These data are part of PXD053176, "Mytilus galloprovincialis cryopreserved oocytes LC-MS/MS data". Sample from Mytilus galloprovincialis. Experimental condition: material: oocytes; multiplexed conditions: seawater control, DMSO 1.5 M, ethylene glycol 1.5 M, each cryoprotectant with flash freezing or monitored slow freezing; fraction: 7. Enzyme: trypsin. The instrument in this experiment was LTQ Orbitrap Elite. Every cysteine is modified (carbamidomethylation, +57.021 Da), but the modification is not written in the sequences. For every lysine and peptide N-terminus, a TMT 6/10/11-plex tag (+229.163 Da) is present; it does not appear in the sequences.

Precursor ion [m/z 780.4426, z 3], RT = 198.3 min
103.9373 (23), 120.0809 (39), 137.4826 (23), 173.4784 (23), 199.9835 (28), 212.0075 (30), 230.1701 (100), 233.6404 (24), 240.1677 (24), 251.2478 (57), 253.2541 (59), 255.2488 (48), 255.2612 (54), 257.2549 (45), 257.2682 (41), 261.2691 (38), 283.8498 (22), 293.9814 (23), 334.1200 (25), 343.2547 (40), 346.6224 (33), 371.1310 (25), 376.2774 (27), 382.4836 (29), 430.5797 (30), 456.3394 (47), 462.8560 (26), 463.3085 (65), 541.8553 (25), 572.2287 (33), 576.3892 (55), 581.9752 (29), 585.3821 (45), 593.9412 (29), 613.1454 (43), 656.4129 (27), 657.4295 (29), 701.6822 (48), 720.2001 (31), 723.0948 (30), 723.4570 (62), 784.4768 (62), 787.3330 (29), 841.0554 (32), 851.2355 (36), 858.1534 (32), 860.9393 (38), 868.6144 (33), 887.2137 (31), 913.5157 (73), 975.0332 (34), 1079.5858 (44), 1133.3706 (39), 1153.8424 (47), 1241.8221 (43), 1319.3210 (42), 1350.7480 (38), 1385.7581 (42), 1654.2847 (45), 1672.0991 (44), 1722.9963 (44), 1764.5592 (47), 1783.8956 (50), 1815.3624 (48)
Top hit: LIEAQEPSLMQFFISK
Confidence: firm, 99%
Error: +2.0 ppm
Matched intensity: 27%
Cleavages seen: 10 of 15
From protein: Ubiquitin carboxyl-terminal hydrolase (MGAL_10B083004, A0A8B6CDM6)
Position in protein: 675-690
Taxon: Mytilus galloprovincialis
Annotated peaks:
376.2774: y1
463.3085: y2
576.3892: y3
723.4570: y4
343.2547: b1
456.3394: b2
585.3821: b3
656.4129: b4
784.4768: b5
913.5157: b6
1079.5858: b8-H2O
120.0809: Imm-F
230.1701: cleaved tag